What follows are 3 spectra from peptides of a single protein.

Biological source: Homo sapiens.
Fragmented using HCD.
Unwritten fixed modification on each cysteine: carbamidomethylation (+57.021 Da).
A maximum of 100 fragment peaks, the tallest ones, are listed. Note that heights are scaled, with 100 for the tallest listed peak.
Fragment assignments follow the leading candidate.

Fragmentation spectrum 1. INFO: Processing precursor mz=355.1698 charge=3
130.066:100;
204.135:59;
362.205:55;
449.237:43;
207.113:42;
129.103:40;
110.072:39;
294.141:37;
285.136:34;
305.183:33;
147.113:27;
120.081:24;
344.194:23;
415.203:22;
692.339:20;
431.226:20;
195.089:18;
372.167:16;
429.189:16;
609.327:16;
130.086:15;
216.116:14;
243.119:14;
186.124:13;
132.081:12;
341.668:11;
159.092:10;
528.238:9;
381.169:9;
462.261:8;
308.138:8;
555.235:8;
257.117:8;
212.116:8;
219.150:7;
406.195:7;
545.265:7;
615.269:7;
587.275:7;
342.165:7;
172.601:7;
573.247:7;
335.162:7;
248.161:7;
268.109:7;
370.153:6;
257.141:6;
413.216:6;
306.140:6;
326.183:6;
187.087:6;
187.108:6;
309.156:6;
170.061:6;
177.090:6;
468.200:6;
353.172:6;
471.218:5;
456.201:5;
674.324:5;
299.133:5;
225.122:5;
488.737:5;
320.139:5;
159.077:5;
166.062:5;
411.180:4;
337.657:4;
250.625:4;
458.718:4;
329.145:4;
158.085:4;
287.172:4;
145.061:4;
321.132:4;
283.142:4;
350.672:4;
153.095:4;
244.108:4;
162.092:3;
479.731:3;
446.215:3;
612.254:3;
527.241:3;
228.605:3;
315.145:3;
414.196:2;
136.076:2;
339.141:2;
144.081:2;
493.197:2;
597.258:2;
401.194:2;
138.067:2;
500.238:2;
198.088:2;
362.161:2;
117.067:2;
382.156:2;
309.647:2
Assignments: y1 (147.113), y2 (204.135), y3 (305.183), y3(2+) (153.095), y4 (362.205), y5 (449.237), y5(2+) (225.122), y7 (692.339), y8(2+) (415.203), y9(2+) (488.737), b3 (372.167), b4 (429.189), b5 (615.269), b5(2+) (308.138), y1-18 (129.103), y1-17 (130.086), y2-18 (186.124), y2-17 (187.108), y3-18 (287.172), y4-18 (344.194), y4-18(2+) (172.601), y5-18 (431.226), y5-18(2+) (216.116), y6-18(2+) (309.156), y6-17(2+) (309.647), y7-18 (674.324), y8-18(2+) (406.195), y9-18(2+) (479.731), b4-18 (411.180), b5-18 (597.258), b5-18(2+) (299.133), a2 (207.113), a4 (401.194), a5 (587.275), internal-SG-28 (117.067), internal-SG (145.061), internal-GT (159.077), internal-HG (195.089), internal-GW (244.108), internal-FH-28 (257.141), internal-FH (285.136), internal-HGW (381.169), internal-HGWS (468.200), internal-FHGW (528.238), imm. H (110.072), imm. F (120.081), imm. W (159.092)
Match: SFHGWSGTGK - 99%

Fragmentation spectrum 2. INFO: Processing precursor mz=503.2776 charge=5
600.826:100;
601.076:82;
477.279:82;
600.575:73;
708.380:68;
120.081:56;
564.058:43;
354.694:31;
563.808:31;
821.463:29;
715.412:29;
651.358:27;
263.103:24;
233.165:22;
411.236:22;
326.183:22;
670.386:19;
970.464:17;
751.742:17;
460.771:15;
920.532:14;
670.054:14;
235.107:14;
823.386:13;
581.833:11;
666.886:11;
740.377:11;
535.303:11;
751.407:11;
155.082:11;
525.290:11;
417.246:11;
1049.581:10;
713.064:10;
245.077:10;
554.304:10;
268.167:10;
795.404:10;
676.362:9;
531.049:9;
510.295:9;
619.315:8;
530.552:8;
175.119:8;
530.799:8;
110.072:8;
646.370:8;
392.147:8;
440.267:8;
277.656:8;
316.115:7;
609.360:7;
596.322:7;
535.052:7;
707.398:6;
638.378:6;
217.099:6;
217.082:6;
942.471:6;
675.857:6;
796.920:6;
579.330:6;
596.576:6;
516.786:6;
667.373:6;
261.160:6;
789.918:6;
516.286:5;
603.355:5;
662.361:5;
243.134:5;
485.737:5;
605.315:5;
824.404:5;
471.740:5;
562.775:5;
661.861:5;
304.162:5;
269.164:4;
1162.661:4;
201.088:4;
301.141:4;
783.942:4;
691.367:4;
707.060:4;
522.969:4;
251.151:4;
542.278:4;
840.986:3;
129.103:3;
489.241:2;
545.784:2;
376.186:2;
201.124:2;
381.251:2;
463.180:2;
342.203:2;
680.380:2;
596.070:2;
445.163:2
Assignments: y1 (175.119), y2 (304.162), y3 (417.246), y4 (554.304), y4(2+) (277.656), y5 (651.358), y5(2+) (326.183), y6 (708.380), y6(2+) (354.694), y7 (821.463), y7(2+) (411.236), y8 (920.532), y8(2+) (460.771), y9 (1049.581), y9(2+) (525.290), y10 (1162.661), y10(2+) (581.833), y11(2+) (638.378), y12(2+) (666.886), y13(2+) (715.412), y13(3+) (477.279), y14(2+) (783.942), y14(3+) (522.969), y16(3+) (603.355), y17(3+) (646.370), y18(3+) (670.054), y19(3+) (713.064), y20(3+) (751.407), b2 (261.160), b3 (376.186), b9(2+) (542.278), b11(2+) (619.315), b12(2+) (675.857), b14(2+) (796.920), y9-18(2+) (516.286), a2 (233.165), internal-PG (155.082), internal-EA (201.088), internal-DE-28 (217.082), internal-FD-28 (235.107), internal-LE (243.134), internal-DE (245.077), internal-LH (251.151), internal-FD (263.103), internal-PGL (268.167), internal-DEA (316.115), internal-LEV (342.203), internal-PGLL (381.251), internal-FDE (392.147), internal-FDEA (463.180), internal-PGLLE (510.295), internal-PGLLEV (609.360), imm. H (110.072), imm. F (120.081), y9-18(2+) isotope (516.786), y18(3+) isotope (670.386), b12(2+) isotope (676.362), y20(3+) isotope (751.742)
Match: IFDEAEKLHPGLLEVLGPHLER - 99%

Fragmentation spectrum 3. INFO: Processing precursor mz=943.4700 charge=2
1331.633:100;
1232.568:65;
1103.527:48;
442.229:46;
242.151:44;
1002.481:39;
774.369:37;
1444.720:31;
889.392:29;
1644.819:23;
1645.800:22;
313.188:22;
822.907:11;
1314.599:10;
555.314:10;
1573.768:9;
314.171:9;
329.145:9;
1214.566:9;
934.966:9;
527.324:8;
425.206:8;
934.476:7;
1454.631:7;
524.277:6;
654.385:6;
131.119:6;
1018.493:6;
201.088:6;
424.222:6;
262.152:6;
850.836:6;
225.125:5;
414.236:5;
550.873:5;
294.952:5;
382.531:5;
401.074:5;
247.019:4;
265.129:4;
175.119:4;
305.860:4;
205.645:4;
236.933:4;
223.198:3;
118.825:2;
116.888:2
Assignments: y1 (175.119), y2 (262.152), y7 (774.369), y8 (889.392), y9 (1002.481), y10 (1103.527), y11 (1232.568), y12 (1331.633), y13 (1444.720), y14 (1573.768), y15 (1644.819), y15(2+) (822.907), b2 (242.151), b3 (313.188), b4 (442.229), b5 (555.314), b6 (654.385), y11-18 (1214.566), y12-17 (1314.599), b2-17 (225.125), b4-18 (424.222), b4-17 (425.206), a4 (414.236), a5 (527.324), prec-18(2+) (934.476), prec-17(2+) (934.966), internal-AE (201.088), internal-AEI (314.171), internal-QAE (329.145)
Match: LQAEIVETIDNGFGHSR - 90%

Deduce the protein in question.
Torsin-3A (TOR3A, Q9H497).

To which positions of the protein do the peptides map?
SFHGWSGTGK (164-173), IFDEAEKLHPGLLEVLGPHLER (233-254), LQAEIVETIDNGFGHSR (306-322).

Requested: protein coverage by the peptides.
That is 49 of 397 residues, so 12%.